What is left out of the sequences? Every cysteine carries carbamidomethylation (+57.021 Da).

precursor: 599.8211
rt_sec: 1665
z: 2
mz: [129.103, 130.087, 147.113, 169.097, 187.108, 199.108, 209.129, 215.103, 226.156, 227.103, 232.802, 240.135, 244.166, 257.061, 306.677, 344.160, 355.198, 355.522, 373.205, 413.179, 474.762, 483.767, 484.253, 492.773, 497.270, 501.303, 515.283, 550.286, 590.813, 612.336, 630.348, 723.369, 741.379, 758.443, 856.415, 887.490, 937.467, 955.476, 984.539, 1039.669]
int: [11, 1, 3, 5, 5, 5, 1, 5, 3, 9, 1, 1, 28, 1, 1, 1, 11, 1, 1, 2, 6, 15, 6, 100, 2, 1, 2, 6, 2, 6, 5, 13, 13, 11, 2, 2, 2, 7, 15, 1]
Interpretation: VDPEKEKEPK
Conf.: very strong
PTMs: none | Calculated monoisotopic mass: 1197.6241 Da | Error: +2.9 ppm | Backbone bonds with an ion: 9 of 9 | From protein: SWI/SNF complex subunit SMARCC2 (SMARCC2, Q8TAQ2) | Species: Homo sapiens | Order taken from the database: none
What each peak is: 129.103 [y1-18] | 130.087 [y1-17] | 147.113 [y1] | 187.108 [a2] | 199.108 [internal-PE-28] | 215.103 [b2] | 226.156 [y2-18] | 227.103 [internal-PE] | 244.166 [y2] | 355.198 [y3-18] | 373.205 [y3] | 483.767 [y8-18(2+)] | 492.773 [y8(2+)] | 501.303 [y4] | 515.283 [internal-EKEK] | 550.286 [y9(2+)] | 590.813 [precursor-18(2+)] | 612.336 [y5-18] | 630.348 [y5] | 741.379 [internal-PEKEKE] | 758.443 [y6] | 887.490 [y7] | 937.467 [b8-18] | 955.476 [b8] | 984.539 [y8]

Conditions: Sample organism: Homo sapiens. Precursors were fragmented using HCD.